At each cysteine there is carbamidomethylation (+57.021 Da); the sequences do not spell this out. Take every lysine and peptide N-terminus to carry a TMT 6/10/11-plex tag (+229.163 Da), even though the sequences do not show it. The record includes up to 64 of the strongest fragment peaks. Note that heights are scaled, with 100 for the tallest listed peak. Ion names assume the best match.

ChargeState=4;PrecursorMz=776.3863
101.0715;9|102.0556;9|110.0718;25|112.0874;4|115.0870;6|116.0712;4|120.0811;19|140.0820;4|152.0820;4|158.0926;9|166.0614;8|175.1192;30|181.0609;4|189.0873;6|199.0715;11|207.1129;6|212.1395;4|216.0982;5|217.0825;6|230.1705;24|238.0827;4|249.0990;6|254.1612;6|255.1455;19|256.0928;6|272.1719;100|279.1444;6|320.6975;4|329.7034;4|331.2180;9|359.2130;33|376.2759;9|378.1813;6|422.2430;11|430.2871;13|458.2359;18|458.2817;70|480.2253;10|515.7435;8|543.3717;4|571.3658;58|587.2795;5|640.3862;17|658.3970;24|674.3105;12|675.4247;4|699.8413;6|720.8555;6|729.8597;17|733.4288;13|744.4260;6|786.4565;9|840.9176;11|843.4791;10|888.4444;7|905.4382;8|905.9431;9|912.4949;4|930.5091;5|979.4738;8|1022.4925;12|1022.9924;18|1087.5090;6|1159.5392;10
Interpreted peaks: 175.1192 (y1 +R) | 272.1719 (y2 +P) | 458.2359 (y4 +GE) | 587.2795 (y5 +E) | 674.3105 (y6 +S) | 888.4444 (y8 +LT) | 840.9176 (y14(2+)) | 905.4382 (y15(2+) +E) | 1022.4925 (y17(2+) +SF) | 359.2130 (b1 +E) | 458.2817 (b2 +V) | 571.3658 (b3 +L) | 658.3970 (b4 +S) | 786.4565 (b5 +Q) | 843.4791 (b6 +G) | 930.5091 (b7 +S) | 158.0926 (y1-17) | 254.1612 (y2-18) | 255.1455 (y2-17) | 640.3862 (b4-18) | 912.4949 (b7-18) | 331.2180 (a1) | 430.2871 (a2) | 543.3717 (a3) | 189.0873 (internal-TS) | 199.0715 (internal-SE-18) | 216.0982 (internal-SQ) | 217.0825 (internal-SE) | 101.0715 (Q immonium) | 102.0556 (E immonium) | 110.0718 (H immonium) | 112.0874 (R-17 immonium) | 120.0811 (F immonium) | 230.1705 (tag ion) | 905.9431 (y15(2+) 13C) | 1022.9924 (y17(2+) 13C)
Call: EVLSQGSESFEHIREQELTSEGEPR, firm
Formula: C128[13C]4H209N36[15N]O49 | Theoretical neutral mass: 3101.5104 Da | Error: +1.8 ppm | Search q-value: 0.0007 | Observed mass: 3101.516 Da

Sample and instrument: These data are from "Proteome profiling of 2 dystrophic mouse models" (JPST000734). organism=Mus musculus. Conditions of this sample: strain: C57BL/6 background; material: tibialis anterior muscle; health: mixed: healthy and Duchenne muscular dystrophy models; time: 80 weeks of age; multiplexed genotypes: wild type, mdx, mdx52 (3 mice each); fraction: IEF fraction 35. Cleaved with trypsin. Acquisition: HCD on Q Exactive.